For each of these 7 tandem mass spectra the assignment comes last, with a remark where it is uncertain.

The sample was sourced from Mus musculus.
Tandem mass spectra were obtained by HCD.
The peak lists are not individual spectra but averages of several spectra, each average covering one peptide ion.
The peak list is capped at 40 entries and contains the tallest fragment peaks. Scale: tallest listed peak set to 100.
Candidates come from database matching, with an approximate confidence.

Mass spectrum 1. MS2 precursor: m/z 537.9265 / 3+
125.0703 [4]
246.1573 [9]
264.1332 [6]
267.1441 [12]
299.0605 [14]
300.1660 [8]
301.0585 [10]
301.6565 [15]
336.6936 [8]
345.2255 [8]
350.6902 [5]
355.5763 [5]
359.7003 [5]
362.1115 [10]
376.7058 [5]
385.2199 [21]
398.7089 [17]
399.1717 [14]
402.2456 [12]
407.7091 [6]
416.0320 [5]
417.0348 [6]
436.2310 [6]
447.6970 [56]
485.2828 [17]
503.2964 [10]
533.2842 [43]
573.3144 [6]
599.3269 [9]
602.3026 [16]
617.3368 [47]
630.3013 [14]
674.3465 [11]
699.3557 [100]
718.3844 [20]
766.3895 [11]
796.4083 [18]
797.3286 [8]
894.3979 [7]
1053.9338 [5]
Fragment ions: 436.2310 y4, 533.2842 y5, 267.1441 y5(2+), 797.3286 y7, 399.1717 y7(2+), 894.3979 y8, 447.6970 y8(2+), 246.1573 b1, 345.2255 b2, 402.2456 b3, 503.2964 b4, 617.3368 b5, 718.3844 b6, 602.3026 y6-98, 301.6565 y6-98(2+), 699.3557 y7-98, 796.4083 y8-98, 398.7089 y8-98(2+), 485.2828 b4-18, 599.3269 b5-18, 362.1115 int PPS(ph)
Candidates, best first: {"(itraq4)-TVGTNTPPS(ph)PGFGR": "99%"}

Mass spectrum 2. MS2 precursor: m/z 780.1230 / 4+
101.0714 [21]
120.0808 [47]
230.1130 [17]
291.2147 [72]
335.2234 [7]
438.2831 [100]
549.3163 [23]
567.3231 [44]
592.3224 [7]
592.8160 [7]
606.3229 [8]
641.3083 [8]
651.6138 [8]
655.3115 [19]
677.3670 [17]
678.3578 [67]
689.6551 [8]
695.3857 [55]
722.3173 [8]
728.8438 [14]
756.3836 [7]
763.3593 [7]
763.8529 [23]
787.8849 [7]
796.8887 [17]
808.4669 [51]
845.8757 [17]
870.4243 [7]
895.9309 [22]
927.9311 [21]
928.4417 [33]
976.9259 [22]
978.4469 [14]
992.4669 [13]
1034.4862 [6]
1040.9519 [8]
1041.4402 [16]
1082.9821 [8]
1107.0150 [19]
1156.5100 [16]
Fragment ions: 291.2147 y1, 438.2831 y2, 567.3231 y3, 695.3857 y4, 808.4669 y5, 787.8849 y11(2+), 655.3115 b11(2+), 728.8438 b12(2+), 845.8757 b14(2+), 976.9259 b16(2+), 651.6138 b16(3+), 1040.9519 b17(2+), 549.3163 y3-18, 677.3670 y4-18, 678.3578 y4-17, 895.9309 y13-18(2+), 606.3229 b11-98(2+), 763.3593 b13-18(2+), 763.8529 b13-17(2+), 796.8887 b14-98(2+), 870.4243 b15-98(2+), 927.9311 b16-98(2+), 230.1130 int QT, 101.0714 imm. Q, 120.0808 imm. F, 928.4417 b16-98(2+)+i, 1041.4402 b17(2+)+i
Candidates, best first: {"(itraq4)-RRAGAEGSS(ph)NVFSM(ox)FDQTQIQEFK(itraq4)": "55%", "(itraq4)-RRAGAEGS(ph)SNVFSM(ox)FDQTQIQEFK(itraq4)": "40%"}
Too few site-determining ions to place the modification firmly.

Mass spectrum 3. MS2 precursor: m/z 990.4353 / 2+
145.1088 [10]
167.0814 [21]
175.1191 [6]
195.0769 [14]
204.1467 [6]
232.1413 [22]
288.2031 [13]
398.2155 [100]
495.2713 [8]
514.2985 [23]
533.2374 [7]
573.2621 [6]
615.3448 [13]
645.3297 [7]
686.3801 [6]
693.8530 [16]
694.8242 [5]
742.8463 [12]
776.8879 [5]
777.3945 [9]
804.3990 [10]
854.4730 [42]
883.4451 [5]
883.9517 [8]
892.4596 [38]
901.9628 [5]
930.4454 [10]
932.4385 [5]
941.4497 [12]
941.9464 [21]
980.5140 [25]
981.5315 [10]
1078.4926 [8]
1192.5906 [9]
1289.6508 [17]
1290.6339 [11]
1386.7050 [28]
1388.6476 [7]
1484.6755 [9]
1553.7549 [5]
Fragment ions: 175.1191 y1, 288.2031 y2, 514.2985 y4, 615.3448 y5, 686.3801 y6, 854.4730 y8, 1078.4926 y10, 1484.6755 y14, 742.8463 y14(2+), 232.1413 b1, 980.5140 y10-98, 1192.5906 y12-98, 1289.6508 y13-98, 645.3297 y13-98(2+), 1386.7050 y14-98, 693.8530 y14-98(2+), 398.2155 b3-98, 495.2713 b4-98, 804.3990 b7-98, 204.1467 a1, 941.4497 parent-98(2+), 145.1088 whole tag, 941.9464 parent-98(2+)+i, 981.5315 y10-98+i, 1290.6339 y13-98+i
Candidates, best first: {"(itraq4)-SPS(ph)PPPDGS(ph)PAATPEIR": "99%"}

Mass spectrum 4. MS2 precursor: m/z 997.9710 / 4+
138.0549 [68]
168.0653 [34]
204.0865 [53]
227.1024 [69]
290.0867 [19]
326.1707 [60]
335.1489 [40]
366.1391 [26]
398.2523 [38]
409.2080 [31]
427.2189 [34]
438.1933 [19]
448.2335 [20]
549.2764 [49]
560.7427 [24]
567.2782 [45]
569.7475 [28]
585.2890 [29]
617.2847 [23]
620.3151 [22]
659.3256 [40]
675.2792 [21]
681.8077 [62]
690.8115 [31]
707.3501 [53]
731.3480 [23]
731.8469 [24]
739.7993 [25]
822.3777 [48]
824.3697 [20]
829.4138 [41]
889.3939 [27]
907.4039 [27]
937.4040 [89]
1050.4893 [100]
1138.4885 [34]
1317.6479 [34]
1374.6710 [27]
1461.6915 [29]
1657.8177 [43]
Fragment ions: 335.1489 y2, 448.2335 y3, 549.2764 y4, 620.3151 y5, 707.3501 y6, 822.3777 y7, 937.4040 y8, 1050.4893 y9, 1317.6479 y12, 659.3256 y12(2+), 1374.6710 y13, 1461.6915 y14, 731.3480 y14(2+), 1657.8177 y16, 829.4138 y16(2+), 398.2523 b3-98, 907.4039 b8-98, 1138.4885 b11-98, 227.1024 int PE, 326.1707 int PEV, 427.2189 int PEVT, 585.2890 int PEVTSA, 731.8469 y14(2+)+i
Candidates, best first: {"(itraq4)-LAS(ph)PS(ph)GSTSSGLEVVAPEVTSAPVSGPGILDDSATIC(cam)R": "20%", "(itraq4)-LAS(ph)PSGSTS(ph)SGLEVVAPEVTSAPVSGPGILDDSATIC(cam)R": "20%", "(itraq4)-LAS(ph)PSGSTSS(ph)GLEVVAPEVTSAPVSGPGILDDSATIC(cam)R": "15%", "(itraq4)-LAS(ph)PSGST(ph)SSGLEVVAPEVTSAPVSGPGILDDSATIC(cam)R": "15%", "something unlisted": "30%"}
Too few site-determining ions to place the modification firmly.

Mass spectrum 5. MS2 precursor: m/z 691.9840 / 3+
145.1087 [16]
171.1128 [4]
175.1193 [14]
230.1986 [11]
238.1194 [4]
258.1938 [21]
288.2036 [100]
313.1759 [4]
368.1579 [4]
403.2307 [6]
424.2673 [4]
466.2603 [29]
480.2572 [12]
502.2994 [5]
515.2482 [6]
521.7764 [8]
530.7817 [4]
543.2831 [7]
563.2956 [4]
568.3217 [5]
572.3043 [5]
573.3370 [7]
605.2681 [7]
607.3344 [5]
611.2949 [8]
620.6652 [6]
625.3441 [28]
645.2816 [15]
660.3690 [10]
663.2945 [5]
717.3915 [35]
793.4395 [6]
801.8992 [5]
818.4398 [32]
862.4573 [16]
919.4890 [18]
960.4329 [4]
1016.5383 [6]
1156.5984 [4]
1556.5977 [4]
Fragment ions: 175.1193 y1, 288.2036 y2, 403.2307 y3, 502.2994 y4, 573.3370 y5, 660.3690 y6, 717.3915 y7, 818.4398 y8, 919.4890 y9, 1016.5383 y10, 258.1938 b1, 543.2831 y11-98(2+), 1156.5984 y12-98, 424.2673 b3-98, 568.3217 b5-98, 625.3441 b6-98, 793.4395 b8-98, 960.4329 b9-98, 230.1986 a1, 171.1128 int AV, 515.2482 int PTTGSA, 145.1087 whole tag
Candidates, best first: {"(itraq4)-LPS(ph)GSGPAS(ph)PTTGSAVDIR": "65%", "(itraq4)-LPSGS(ph)GPAS(ph)PTTGSAVDIR": "35%"}
Too few site-determining ions to place the modification firmly.

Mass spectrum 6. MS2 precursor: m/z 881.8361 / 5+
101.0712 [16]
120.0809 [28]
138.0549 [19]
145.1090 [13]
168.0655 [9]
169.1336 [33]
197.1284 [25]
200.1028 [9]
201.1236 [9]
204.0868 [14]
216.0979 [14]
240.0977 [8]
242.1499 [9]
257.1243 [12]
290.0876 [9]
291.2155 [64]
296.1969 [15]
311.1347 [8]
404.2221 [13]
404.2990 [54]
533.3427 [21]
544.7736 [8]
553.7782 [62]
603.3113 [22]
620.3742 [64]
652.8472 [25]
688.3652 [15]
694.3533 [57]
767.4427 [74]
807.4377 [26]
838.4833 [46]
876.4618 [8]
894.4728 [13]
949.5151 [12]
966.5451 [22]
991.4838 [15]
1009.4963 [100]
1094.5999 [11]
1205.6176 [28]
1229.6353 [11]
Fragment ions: 291.2155 y1, 404.2990 y2, 533.3427 y3, 620.3742 y4, 767.4427 y5, 838.4833 y6, 966.5451 y7, 1094.5999 y8, 694.3533 b5, 807.4377 b6, 894.4728 b7, 1009.4963 b8, 1205.6176 b10, 949.5151 y7-17, 1229.6353 y22-98(2+), 991.4838 b8-18, 169.1336 int PV-28, 197.1284 int PV, 200.1028 int QA, 201.1236 int IS, 216.0979 int SQ, 242.1499 int LQ, 257.1243 int QQ, 296.1969 int PVV, 101.0712 imm. Q, 120.0809 imm. F, 145.1090 whole tag
Candidates, best first: {"(itraq4)-VFTSDISDPVVASTSQAPGMNLSHSASSLS(ph)LQQAFSELK(itraq4)": "15%", "(itraq4)-VFTSDISDPVVASTSQAPGMNLSHSASS(ph)LSLQQAFSELK(itraq4)": "15%", "(itraq4)-VFTSDISDPVVASTSQAPGMNLS(ph)HSASSLSLQQAFSELK(itraq4)": "15%", "(itraq4)-VFTSDISDPVVASTSQAPGMNLSHS(ph)ASSLSLQQAFSELK(itraq4)": "15%", "something unlisted": "40%"}
Too few site-determining ions to place the modification firmly.

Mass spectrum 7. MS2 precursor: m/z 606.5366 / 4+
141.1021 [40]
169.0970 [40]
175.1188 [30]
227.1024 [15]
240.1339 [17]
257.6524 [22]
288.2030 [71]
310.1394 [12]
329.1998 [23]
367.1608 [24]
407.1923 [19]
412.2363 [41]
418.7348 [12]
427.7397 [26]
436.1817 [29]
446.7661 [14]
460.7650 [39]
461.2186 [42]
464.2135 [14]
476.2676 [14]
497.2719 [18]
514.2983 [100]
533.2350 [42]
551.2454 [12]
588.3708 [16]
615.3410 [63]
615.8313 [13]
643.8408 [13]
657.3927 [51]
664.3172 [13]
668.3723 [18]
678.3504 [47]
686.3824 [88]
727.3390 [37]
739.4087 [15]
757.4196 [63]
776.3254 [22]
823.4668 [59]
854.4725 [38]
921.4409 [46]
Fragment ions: 175.1188 y1, 288.2030 y2, 514.2983 y4, 257.6524 y4(2+), 615.3410 y5, 686.3824 y6, 757.4196 y7, 854.4725 y8, 427.7397 y8(2+), 588.3708 b3, 497.2719 y4-17, 668.3723 y6-18, 739.4087 y7-18, 418.7348 y8-18(2+), 657.3927 b4-98, 329.1998 b4-98(2+), 921.4409 b6-98, 664.3172 b10-98(2+), 776.3254 b12-18(2+), 141.1021 int PA-28, 169.0970 int PA, 227.1024 int PE, 240.1339 int PAA, 310.1394 int PPD, 367.1608 int PPDG, 407.1923 int PPPD, 464.2135 int PPPDG, 551.2454 int PPPDGS
Candidates, best first: {"(itraq4)-GNK(itraq4)S(ph)PS(ph)PPPDGSPAATPEIR": "95%"}